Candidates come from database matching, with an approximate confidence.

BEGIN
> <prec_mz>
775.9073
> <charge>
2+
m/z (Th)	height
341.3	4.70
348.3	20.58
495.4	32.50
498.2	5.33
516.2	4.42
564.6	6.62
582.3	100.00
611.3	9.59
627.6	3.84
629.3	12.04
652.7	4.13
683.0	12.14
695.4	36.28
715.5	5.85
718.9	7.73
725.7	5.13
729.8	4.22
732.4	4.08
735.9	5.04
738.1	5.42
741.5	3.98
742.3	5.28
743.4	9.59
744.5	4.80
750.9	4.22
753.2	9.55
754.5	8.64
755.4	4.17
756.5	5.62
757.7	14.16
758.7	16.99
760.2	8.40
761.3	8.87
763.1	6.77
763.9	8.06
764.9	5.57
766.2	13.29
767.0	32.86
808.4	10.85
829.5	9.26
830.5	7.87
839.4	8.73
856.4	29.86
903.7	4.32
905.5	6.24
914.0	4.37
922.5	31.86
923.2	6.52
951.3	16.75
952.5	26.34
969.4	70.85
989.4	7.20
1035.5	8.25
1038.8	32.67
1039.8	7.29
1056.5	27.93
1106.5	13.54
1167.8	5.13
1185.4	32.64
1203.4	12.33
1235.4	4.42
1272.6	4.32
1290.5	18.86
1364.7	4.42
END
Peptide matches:
1. SVEEALNILSFSNK - very high
Mods: none
Error: +0.8 ppm
Share of listed intensity explained: 66%
Bonds covered: 11 of 13
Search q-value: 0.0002
Neutral mass: 1549.800 Da
Fragment assignments: 348.3 -> y3; 495.4 -> y4; 498.2 -> b5-H2O; 516.2 -> b5; 582.3 -> y5; 611.3 -> b6-H2O; 629.3 -> b6; 683.0 -> y12²⁺; 695.4 -> y6; 732.4 -> y13²⁺; 743.4 -> b7; 744.5 -> b7 iso1; 767.0 -> p-H2O²⁺; 808.4 -> y7; 839.4 -> b8-NH3; 856.4 -> b8; 905.5 -> y8-NH3; 922.5 -> y8; 951.3 -> b9-H2O; 952.5 -> b9-NH3; 969.4 -> b9; 1035.5 -> y9; 1056.5 -> b10; 1106.5 -> y10; 1203.4 -> b11; 1272.6 -> b12-H2O; 1290.5 -> b12; 1364.7 -> y12

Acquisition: enzyme=trypsin. Low-resolution MS/MS; allow 0.5 m/z on fragment masses.